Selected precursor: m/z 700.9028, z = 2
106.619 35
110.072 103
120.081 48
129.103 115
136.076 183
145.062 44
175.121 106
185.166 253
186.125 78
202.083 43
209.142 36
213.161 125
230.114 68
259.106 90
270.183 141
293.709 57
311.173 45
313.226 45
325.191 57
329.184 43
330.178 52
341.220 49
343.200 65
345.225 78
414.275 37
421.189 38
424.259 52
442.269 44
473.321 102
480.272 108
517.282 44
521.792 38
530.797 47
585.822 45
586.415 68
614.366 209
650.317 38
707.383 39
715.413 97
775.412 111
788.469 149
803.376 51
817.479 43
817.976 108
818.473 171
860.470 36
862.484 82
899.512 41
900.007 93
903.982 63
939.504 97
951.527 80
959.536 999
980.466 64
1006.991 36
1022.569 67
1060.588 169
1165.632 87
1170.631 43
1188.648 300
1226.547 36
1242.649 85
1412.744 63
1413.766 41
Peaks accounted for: 120.08 -> Imm-F; 175.12 -> y1; 185.17 -> a2; 213.16 -> b2; 230.11 -> int GAT; 270.18 -> b3; 313.23 -> a4; 329.18 -> int VGAT; 341.22 -> b4; 343.20 -> int ATGL; 345.23 -> y3; 414.28 -> a5; 424.26 -> b5-18; 442.27 -> b5; 480.27 -> y9^2; 521.79 -> y10-18^2; 530.80 -> y10^2; 585.82 -> y12-18^2; 614.37 -> y6; 715.41 -> y7; 862.48 -> y8; 959.54 -> y9; 1060.59 -> y10; 1170.63 -> y12-18; 1188.65 -> y12
Suggested sequence: LVGATPFTPATGLR (near certain)
Modified residues: none | Chemical formula: C64H105N17O18 | Calculated monoisotopic mass: 1399.7823 Da | Share of listed intensity explained: 54% | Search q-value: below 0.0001 | Source protein: GNAT family N-acetyltransferase (C3Y92_16340, A0A4P6HPU4) | Position in protein: 106-119 | Precursor neutral mass: 1399.791 Da

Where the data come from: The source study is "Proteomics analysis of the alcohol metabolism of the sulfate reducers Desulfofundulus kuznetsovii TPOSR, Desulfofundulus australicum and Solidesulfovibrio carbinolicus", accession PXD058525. Enzyme: trypsin. Spectra were recorded on Orbitrap Exploris 480 using HCD fragmentation.